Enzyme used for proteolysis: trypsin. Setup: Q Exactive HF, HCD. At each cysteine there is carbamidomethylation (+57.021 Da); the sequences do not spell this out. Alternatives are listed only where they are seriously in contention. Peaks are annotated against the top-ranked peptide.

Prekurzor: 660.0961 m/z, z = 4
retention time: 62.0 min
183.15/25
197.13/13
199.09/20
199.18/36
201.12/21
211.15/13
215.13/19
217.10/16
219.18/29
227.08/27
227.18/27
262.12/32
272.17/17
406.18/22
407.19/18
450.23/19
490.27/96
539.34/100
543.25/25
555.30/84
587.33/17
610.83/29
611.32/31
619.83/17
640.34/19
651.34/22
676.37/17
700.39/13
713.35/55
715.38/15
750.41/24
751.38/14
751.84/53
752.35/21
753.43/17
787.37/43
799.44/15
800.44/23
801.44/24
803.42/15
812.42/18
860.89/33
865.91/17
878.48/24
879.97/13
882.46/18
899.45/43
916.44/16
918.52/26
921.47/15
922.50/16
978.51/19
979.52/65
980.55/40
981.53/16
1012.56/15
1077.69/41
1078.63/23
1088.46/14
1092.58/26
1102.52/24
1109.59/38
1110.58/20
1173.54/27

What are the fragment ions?
m/z 406.18: y3
m/z 543.25: y4
m/z 713.35: y6
m/z 812.42: y7
m/z 899.45: y8
m/z 450.23: y8++
m/z 1012.56: y9
m/z 1109.59: y10
m/z 555.30: y10++
m/z 619.83: y11++
m/z 676.37: y12++
m/z 211.15: b2
m/z 640.34: b6
m/z 916.44: b8
m/z 1102.52: b10
m/z 1173.54: b11
m/z 1092.58: y10-NH3
m/z 610.83: y11-H2O++
m/z 611.32: y11-NH3++
m/z 183.15: a2

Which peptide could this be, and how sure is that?
LPDNVTFEEGALIEPLSVGIHACR
Reliability: confident, 99%